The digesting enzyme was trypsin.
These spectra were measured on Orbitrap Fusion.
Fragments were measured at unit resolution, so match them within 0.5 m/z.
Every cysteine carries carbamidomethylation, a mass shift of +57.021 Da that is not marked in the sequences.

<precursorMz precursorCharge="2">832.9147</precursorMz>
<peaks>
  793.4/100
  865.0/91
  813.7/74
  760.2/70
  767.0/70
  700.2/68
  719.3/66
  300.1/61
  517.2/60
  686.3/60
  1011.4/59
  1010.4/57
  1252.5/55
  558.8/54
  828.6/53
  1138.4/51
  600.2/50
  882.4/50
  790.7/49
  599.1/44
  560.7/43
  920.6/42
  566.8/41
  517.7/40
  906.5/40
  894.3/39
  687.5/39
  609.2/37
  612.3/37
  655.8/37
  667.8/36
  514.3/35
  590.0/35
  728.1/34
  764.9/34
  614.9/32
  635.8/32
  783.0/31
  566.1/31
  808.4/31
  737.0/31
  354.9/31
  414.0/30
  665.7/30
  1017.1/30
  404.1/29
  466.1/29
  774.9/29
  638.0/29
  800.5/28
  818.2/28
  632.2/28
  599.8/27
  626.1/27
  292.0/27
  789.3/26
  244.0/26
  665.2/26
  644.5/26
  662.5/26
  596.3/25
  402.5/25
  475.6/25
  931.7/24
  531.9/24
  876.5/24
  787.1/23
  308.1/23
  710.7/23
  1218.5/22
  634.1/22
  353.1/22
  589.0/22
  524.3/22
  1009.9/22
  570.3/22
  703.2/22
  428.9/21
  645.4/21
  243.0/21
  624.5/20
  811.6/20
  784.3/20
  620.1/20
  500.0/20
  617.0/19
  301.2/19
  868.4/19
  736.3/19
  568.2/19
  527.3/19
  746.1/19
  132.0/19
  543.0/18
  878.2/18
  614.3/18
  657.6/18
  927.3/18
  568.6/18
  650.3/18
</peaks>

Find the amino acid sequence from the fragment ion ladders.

The precursor sits at m/z 832.9147 with charge 2+, so the neutral mass is 1663.815 Da.

y ladder from the C-terminus, baseline water + proton = 19.018:
y? 404.1: +385.1 = an open gap
y? 517.2: +113.1 = L/I
y? 632.2: +115.0 = D
y? 719.3: +87.1 = S
y? 882.4: +163.1 = Y
y? 1010.4: +128.0 = K/Q
y? 1138.4: +128.0 = K/Q
y? 1252.5: +114.1 = N
From the final y ion to the whole peptide (MH+): 412.3 = an open gap

b ladder, read from the N-terminal end, beginning with a proton (1.007):
b2 243.0: +242.0 = a gap that fits E + L/I, or K/Q + N (order open)
b3 300.1: +57.1 = G
b5 527.3: +227.2 = a gap that fits A + R, or K/Q + V, or L/I + N (order open)

Given the precursor mass, the b ion at 300.1 and the y ion at 1252.5 break bonds that are 113.2 apart: L/I

Putting the steps together: [242.0]GLN(K/Q)(K/Q)YSDL[385.1]. This is not a full sequence. Mass does not tell L from I, so L stands for either.

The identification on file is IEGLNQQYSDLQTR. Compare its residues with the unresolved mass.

The gap of 242.0 is IE, calculated 242.127.
The gap of 385.1 is QTR, calculated 385.207.
Its calculated mass is 1663.817 Da, and the precursor gives 1663.815.

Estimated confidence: 99%
Annotated peaks:
* 243.0 = b2+
* 300.1 = b3+
* 404.1 = y3+
* 517.2 = y4+
* 527.3 = b5+
* 632.2 = y5+
* 719.3 = y6+
* 882.4 = y7+
* 1010.4 = y8+
* 1138.4 = y9+
* 1252.5 = y10+